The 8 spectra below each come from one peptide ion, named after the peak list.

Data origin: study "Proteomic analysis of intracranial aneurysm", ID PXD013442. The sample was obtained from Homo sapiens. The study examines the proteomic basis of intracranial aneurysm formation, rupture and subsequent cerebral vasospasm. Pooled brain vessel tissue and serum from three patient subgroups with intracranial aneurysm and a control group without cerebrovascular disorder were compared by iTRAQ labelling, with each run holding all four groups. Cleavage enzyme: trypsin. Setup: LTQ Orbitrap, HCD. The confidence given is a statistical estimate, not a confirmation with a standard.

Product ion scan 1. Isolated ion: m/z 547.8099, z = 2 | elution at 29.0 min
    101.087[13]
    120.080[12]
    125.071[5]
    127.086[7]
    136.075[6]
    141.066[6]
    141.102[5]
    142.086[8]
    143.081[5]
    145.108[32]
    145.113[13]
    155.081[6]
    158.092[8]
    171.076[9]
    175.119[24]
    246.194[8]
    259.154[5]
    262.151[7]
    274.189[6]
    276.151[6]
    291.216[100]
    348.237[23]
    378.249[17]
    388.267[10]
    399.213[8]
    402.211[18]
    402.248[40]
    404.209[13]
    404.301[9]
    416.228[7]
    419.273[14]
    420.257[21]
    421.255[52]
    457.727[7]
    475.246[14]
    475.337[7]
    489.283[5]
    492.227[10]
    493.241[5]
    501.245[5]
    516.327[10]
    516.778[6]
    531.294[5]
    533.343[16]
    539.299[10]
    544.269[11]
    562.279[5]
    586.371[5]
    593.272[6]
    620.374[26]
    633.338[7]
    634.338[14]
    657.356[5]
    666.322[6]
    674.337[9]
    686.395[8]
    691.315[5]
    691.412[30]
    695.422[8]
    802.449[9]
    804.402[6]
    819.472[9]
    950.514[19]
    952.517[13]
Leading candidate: (itraq4)-MQASIEK(itraq4) (confidence 0.99)
Calculated mass: 1093.6045 Da
Intensity explained: 43%
Fragment annotation:
- y1, 291.216
- y2, 420.257
- y3, 533.343
- y4, 620.374
- y5, 691.412
- y6, 819.472
- b1, 276.151
- b2, 404.209
- b3, 475.246
- b4, 562.279
- b6, 804.402
- y1-NH3, 274.189
- y2-H2O, 402.248
- y6-NH3, 802.449
- b4-H2O, 544.269
- b5-H2O, 657.356
- prec-NH3++, 539.299
- cleaved tag, 145.108

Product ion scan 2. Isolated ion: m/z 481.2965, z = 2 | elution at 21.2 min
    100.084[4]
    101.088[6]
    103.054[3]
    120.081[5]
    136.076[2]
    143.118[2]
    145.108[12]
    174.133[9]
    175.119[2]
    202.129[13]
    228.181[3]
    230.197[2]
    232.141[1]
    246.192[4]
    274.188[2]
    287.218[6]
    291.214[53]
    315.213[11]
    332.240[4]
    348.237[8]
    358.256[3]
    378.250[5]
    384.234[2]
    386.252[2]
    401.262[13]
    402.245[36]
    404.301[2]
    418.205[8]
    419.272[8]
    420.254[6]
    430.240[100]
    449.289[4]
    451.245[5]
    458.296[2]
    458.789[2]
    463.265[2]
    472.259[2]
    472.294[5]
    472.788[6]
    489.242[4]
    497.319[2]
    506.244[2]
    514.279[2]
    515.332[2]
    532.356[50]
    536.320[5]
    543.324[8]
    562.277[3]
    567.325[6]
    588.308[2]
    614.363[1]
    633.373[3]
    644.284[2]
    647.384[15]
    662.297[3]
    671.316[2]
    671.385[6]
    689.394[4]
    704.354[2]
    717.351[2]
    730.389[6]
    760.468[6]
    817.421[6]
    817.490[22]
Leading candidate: (itraq4)-GLALDGK(itraq4) (confidence 0.90); else (itraq4)-GIALDGK(itraq4) (confidence 0.05)
Calculated mass: 960.5848 Da
Intensity explained: 30%
Fragment annotation (top candidate):
- y1, 291.214
- y2, 348.237
- y3, 463.265
- y5, 647.384
- y6, 760.468
- b1, 202.129
- b2, 315.213
- b3, 386.252
- b5, 614.363
- b6, 671.385
- y1-NH3, 274.188
- a1, 174.133
- a2, 287.218
- a3, 358.256
- prec-H2O++, 472.294
- prec-NH3++, 472.788
- cleaved tag, 145.108

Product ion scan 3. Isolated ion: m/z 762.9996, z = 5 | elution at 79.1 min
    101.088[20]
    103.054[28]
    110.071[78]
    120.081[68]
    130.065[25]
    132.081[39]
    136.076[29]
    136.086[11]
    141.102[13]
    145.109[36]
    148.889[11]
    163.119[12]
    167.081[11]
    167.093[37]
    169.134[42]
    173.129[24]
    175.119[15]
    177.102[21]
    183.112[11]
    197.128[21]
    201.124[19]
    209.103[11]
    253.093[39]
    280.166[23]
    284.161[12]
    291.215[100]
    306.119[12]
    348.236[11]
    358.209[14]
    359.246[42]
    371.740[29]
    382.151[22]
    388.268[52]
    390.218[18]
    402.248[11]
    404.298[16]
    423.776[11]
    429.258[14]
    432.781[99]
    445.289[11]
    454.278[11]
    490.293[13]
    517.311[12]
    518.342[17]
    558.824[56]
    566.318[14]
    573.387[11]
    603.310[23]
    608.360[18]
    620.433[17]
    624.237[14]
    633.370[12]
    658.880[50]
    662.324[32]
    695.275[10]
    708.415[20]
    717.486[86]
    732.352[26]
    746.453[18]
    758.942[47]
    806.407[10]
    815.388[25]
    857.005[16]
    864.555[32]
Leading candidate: (itraq4)-LESEETMVLEAHDAQGDVPVTVTVHDFPGK(itraq4)K(itraq4) (confidence 0.90)
Calculated mass: 3809.9511 Da
Intensity explained: 60%
Fragment annotation:
- y1, 291.215
- y3, 620.433
- y4, 717.486
- y4++, 359.246
- y5, 864.555
- y5++, 432.781
- y6++, 490.293
- y7++, 558.824
- y8++, 608.360
- y9++, 658.880
- y10++, 708.415
- y11++, 758.942
- y13++, 857.005
- b4, 603.310
- b5, 732.352
- b6-H2O, 815.388
- internal-VP-CO, 169.134
- internal-VT-CO, 173.129
- internal-VT-H2O, 183.112
- internal-VP, 197.128
- internal-VT, 201.124
- internal-AH, 209.103
- internal-HD, 253.093
- H immonium, 110.071
- F immonium, 120.081
- cleaved tag, 145.109

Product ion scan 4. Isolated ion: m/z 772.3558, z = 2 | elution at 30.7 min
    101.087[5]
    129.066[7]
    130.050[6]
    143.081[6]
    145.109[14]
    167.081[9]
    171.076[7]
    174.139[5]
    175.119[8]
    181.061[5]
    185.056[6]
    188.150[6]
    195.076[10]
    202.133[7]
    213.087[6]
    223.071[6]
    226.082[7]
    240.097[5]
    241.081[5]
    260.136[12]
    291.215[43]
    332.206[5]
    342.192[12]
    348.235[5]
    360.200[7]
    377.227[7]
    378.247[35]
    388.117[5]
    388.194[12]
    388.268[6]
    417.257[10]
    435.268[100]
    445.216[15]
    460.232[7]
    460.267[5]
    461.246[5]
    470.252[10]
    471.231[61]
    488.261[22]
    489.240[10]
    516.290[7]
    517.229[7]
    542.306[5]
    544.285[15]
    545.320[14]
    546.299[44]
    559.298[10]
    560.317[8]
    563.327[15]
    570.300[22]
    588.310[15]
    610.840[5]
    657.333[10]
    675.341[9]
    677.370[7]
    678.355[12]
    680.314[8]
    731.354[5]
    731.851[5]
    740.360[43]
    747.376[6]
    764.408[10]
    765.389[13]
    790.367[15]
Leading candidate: (itraq4)-GASQAGM(ox)TGYGMPR (confidence 0.95)
Calculated mass: 1542.7041 Da
Intensity explained: 27%
Fragment annotation:
- y1, 175.119
- y4, 460.232
- y6, 680.314
- b1, 202.133
- b3, 360.200
- b4, 488.261
- b5, 559.298
- b3-H2O, 342.192
- b4-H2O, 470.252
- b4-NH3, 471.231
- a1, 174.139
- a3, 332.206
- a4, 460.267
- prec-CH4SO++, 740.360
- cleaved tag, 145.109

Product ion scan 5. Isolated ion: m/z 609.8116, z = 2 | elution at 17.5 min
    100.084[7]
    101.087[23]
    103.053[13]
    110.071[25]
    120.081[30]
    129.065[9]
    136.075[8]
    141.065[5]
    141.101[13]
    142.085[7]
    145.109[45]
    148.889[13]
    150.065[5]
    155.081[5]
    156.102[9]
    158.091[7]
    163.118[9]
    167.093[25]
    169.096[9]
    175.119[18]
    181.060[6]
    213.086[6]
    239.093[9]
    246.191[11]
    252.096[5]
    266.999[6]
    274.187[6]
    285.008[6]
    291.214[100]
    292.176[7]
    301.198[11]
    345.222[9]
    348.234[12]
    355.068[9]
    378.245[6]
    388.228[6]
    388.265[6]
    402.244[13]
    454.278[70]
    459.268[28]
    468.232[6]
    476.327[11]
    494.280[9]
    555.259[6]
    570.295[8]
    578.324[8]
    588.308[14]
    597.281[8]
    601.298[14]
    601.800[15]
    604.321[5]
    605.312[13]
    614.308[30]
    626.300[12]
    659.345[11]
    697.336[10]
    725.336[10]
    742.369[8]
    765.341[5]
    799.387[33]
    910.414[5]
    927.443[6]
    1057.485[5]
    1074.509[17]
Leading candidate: (itraq4)-FQGQC(cam)YK(itraq4) (confidence 0.99)
Calculated mass: 1217.6107 Da
Intensity explained: 46%
Fragment annotation:
- y1, 291.214
- y2, 454.278
- y3, 614.308
- y4, 742.369
- y5, 799.387
- y6, 927.443
- b1, 292.176
- b4, 605.312
- b5, 765.341
- y1-NH3, 274.187
- y3-NH3, 597.281
- y4-NH3, 725.336
- prec-NH3++, 601.298
- F immonium, 120.081
- Y immonium, 136.075
- cleaved tag, 145.109
- prec-NH3++ isotope, 601.800

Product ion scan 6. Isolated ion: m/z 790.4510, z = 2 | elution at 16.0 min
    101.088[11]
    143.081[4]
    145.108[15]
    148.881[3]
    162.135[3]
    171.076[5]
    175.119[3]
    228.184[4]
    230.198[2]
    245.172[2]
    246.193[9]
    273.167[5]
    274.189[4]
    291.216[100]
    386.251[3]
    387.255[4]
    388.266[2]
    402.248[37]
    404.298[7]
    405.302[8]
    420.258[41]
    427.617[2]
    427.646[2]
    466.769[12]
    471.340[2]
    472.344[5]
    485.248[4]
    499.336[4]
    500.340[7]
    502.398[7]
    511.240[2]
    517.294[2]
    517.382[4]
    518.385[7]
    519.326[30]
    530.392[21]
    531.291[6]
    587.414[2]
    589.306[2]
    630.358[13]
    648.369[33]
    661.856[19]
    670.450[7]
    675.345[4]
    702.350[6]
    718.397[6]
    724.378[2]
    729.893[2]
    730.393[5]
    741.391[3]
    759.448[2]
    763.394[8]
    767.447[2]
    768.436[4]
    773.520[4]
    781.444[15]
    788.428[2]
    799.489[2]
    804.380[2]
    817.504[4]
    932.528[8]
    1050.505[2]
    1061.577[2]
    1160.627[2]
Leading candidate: (itraq4)-LK(itraq4)GTEDEVEK(itraq4) (confidence 0.99)
Calculated mass: 1578.8830 Da
Intensity explained: 71%
Fragment annotation:
- y1, 291.216
- y2, 420.258
- y3, 519.326
- y4, 648.369
- y5, 763.394
- y8, 1050.505
- y9++, 661.856
- b2, 530.392
- b3, 587.414
- b5, 817.504
- b6, 932.528
- b6++, 466.769
- b7, 1061.577
- b7++, 531.291
- y1-NH3, 274.189
- y2-H2O, 402.248
- y4-H2O, 630.358
- b4-H2O, 670.450
- b5-H2O, 799.489
- a1, 230.198
- a2, 502.398
- prec-H2O++, 781.444
- cleaved tag, 145.108

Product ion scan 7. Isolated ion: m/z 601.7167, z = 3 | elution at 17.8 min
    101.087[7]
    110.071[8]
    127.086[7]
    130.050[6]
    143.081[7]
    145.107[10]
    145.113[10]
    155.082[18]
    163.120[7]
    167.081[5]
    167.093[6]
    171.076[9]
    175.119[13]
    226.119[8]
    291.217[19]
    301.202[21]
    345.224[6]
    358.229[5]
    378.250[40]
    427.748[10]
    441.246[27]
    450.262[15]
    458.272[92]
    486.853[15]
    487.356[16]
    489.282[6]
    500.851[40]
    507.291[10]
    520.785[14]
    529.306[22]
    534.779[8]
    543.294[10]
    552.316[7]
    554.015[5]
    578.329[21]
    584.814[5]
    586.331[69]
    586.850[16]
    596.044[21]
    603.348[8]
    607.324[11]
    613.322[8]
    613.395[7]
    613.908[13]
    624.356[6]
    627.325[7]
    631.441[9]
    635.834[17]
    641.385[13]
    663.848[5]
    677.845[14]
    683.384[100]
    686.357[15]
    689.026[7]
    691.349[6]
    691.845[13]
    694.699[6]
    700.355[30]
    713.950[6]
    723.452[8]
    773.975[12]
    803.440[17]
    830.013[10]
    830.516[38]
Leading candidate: (itraq4)-LTK(itraq4)PK(itraq4)PQAESK(itraq4) (confidence 0.90)
Calculated mass: 1802.1113 Da
Intensity explained: 20%
Fragment annotation:
- y1, 291.217
- y2, 378.250
- y3, 507.291
- y4, 578.329
- y6, 803.440
- y8++, 586.850
- b3, 631.441
- b5++, 500.851
- y3-H2O, 489.282
- y9-H2O++, 713.950
- prec-NH3+++, 596.044

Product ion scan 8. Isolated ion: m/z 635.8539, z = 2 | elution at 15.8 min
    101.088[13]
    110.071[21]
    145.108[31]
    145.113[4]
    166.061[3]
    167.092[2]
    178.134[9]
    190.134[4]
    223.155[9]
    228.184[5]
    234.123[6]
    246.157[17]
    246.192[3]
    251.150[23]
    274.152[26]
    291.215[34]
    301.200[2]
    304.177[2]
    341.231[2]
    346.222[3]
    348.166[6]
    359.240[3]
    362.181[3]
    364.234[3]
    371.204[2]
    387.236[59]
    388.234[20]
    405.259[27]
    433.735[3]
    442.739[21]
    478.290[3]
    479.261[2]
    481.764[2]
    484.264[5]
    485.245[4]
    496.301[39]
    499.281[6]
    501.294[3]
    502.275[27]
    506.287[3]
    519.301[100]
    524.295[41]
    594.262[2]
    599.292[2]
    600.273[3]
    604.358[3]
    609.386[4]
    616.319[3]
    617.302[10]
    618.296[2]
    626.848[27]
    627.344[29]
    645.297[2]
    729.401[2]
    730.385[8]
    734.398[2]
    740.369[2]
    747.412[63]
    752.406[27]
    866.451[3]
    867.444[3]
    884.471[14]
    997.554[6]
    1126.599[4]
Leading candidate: (itraq4)-ELHLDNNK(itraq4) (confidence 0.99)
Calculated mass: 1269.6921 Da
Intensity explained: 86%
Fragment annotation:
- y1, 291.215
- y2, 405.259
- y3, 519.301
- y5, 747.412
- y6, 884.471
- y6++, 442.739
- y7, 997.554
- y7++, 499.281
- b1, 274.152
- b2, 387.236
- b3, 524.295
- b5, 752.406
- b6, 866.451
- y2-NH3, 388.234
- y3-H2O, 501.294
- y3-NH3, 502.275
- y4-H2O, 616.319
- y4-NH3, 617.302
- y5-H2O, 729.401
- y5-NH3, 730.385
- y6-NH3, 867.444
- b3-H2O, 506.287
- b5-H2O, 734.398
- a1, 246.157
- a2, 359.240
- a3, 496.301
- prec-H2O++, 626.848
- prec-NH3++, 627.344
- internal-LH-CO, 223.155
- internal-LH, 251.150
- internal-LHL, 364.234
- internal-LHLD, 479.261
- H immonium, 110.071
- cleaved tag, 145.108